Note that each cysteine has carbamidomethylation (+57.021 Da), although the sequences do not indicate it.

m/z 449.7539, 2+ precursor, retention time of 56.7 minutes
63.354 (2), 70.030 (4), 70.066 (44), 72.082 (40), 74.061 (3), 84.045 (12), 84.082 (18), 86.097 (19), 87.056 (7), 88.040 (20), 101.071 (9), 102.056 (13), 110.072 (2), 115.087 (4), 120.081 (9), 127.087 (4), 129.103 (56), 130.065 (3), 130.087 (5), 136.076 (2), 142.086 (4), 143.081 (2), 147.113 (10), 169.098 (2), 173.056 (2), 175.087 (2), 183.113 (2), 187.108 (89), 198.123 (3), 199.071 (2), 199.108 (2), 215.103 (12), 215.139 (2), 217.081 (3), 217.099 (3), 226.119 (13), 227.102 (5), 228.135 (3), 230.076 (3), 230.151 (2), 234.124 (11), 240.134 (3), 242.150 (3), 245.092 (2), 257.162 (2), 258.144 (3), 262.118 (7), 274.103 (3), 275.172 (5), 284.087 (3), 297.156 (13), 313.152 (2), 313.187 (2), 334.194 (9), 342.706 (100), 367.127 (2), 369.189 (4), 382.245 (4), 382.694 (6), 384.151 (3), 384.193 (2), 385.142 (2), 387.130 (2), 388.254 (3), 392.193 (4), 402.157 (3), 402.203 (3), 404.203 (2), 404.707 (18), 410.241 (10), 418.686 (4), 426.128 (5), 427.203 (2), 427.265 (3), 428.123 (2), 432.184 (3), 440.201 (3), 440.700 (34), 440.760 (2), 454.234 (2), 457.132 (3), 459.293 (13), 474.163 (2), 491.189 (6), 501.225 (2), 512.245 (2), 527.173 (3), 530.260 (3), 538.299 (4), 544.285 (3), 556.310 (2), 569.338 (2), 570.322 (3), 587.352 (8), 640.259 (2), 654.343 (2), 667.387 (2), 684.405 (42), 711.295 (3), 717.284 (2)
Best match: DVPQAIQK (confident)
Modified residues: none
Explained intensity: 68%
From protein: Nucleolar complex protein 2 (NOC2, P39744)
Position in protein: 241-248
Organism: Saccharomyces cerevisiae
Neutral mass: 897.493 Da
Identified fragments: P immonium 70.066, V immonium 72.082, Q-NH3 immonium 84.045, K-NH3 immonium 84.082, L/I immonium 86.097, a1 88.040, Q immonium 101.071, y1-H2O 129.103, y1-NH3 130.087, y1 147.113, a2 187.108, internal-PQ-CO 198.123, b2 215.103, internal-PQ 226.119, y4²⁺ 230.151, internal-IQ 242.150, y2-H2O 257.162, y2-NH3 258.144, y2 275.172, internal-PQA 297.156, internal-QAI 313.187, y6-NH3²⁺ 334.194, y6²⁺ 342.706, y3 388.254, internal-PQAI 410.241, y4 459.293, internal-PQAIQ 538.299, y5-NH3 570.322, y5 587.352, y6 684.405

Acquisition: Sample organism: Saccharomyces cerevisiae. Experimental condition: treatment: anti-FLAG pull-down (bait Xrn1-FLAG); extract: SDS-PAGE in-gel tryptic digest. Proteolysis was carried out with trypsin. Acquired on Q Exactive with HCD.